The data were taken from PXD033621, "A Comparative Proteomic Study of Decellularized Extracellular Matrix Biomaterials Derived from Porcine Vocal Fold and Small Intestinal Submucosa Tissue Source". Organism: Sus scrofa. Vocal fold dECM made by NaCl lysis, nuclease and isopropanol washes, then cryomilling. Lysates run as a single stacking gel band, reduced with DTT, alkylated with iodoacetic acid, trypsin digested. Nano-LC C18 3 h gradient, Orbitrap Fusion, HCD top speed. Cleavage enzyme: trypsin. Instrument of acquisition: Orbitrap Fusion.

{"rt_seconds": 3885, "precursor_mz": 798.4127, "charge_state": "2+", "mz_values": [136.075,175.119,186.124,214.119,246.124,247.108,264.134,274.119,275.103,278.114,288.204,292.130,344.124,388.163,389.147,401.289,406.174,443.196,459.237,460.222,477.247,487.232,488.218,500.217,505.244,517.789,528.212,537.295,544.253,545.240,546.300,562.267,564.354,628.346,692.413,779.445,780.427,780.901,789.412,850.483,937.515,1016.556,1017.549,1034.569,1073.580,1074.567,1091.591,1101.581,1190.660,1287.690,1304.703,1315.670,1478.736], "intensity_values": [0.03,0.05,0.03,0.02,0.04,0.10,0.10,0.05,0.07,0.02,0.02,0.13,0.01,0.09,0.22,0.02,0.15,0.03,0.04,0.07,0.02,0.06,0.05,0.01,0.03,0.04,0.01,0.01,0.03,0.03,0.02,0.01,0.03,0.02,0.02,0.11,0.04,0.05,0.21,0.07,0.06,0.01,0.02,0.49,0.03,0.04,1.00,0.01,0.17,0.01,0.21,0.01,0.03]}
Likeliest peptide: QYNVGPSASQYLLR (99%)
PTMs: none
Chemical formula: C71H110N20O22
Precursor error: +0.3 ppm
Explained intensity: 88%
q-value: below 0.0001
Precursor neutral mass: 1594.811 Da
Order not fixed by the main ion series: Q1-Y2
Explained peaks:
y1: 175.12
y2: 288.20
y3: 401.29
y4: 564.35
y5: 692.41
y6: 779.45
y7: 850.48
y8: 937.52
y9: 1034.57
y9++: 517.79
y10: 1091.59
y10++: 546.30
y11: 1190.66
y12: 1304.70
b2: 292.13
b3: 406.17
b4: 505.24
b5: 562.27
y9-H2O: 1016.56
y9-NH3: 1017.55
y10-H2O: 1073.58
y10-NH3: 1074.57
y10-H2O++: 537.30
b2-H2O: 274.12
b2-NH3: 275.10
b3-H2O: 388.16
b3-NH3: 389.15
b4-H2O: 487.23
b4-NH3: 488.22
b5-H2O: 544.25
b5-NH3: 545.24
a2: 264.13
a4: 477.25
precursor-H2O++: 789.41
internal-NV-CO: 186.12
internal-NV: 214.12
internal-YN: 278.11
Imm-Y: 136.08